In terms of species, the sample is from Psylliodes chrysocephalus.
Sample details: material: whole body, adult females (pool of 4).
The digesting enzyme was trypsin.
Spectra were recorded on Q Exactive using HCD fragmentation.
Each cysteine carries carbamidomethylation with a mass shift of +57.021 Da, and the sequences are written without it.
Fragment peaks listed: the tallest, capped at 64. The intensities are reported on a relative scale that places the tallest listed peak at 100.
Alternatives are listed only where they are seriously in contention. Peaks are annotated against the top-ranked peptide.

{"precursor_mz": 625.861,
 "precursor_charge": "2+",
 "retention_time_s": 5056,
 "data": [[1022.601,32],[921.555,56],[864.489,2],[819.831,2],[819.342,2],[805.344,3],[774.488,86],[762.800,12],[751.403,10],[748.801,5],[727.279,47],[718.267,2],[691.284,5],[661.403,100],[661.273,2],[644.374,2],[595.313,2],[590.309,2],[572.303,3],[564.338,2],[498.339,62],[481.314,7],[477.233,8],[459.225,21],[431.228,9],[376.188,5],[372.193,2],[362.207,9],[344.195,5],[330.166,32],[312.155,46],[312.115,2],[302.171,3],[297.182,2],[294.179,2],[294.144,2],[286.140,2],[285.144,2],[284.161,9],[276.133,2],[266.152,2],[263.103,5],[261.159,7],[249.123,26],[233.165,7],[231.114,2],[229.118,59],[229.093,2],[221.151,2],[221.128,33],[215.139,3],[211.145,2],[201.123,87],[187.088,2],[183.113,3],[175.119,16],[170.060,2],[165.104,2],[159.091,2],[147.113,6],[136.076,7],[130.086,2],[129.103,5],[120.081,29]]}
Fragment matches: y(1) +R = 175.119, y(4) +PLL = 498.339, y(5) +Y = 661.403, y(6) +L = 774.488, y(7) +F = 921.555, y(8) +T = 1022.601, b(2) +DL = 229.118, b(3) +T = 330.166, b(4) +F = 477.233, y(4)-NH3 = 481.314, y(5)-NH3 = 644.374, b(3)-H2O = 312.155, b(4)-H2O = 459.225, b(5)-H2O = 572.303, a(2) = 201.123, a(3) = 302.171, internal-PL = 211.145, internal-LT = 215.139, internal-TF-CO = 221.128, internal-TF-H2O = 231.114, internal-FL-CO = 233.165, internal-TF = 249.123, internal-FL = 261.159, internal-LTF-H2O = 344.195, internal-LTF = 362.207, Imm-F = 120.081, Imm-Y = 136.076
Top candidate: DLTFLYPLLR
Assignment confidence: confident, 99%
Not ruled out: -
Mods: none
Molecular formula: C61H95N13O15
Matched intensity: 82%
Cleavages seen: 6 of 9
Measured neutral mass: 1249.707 Da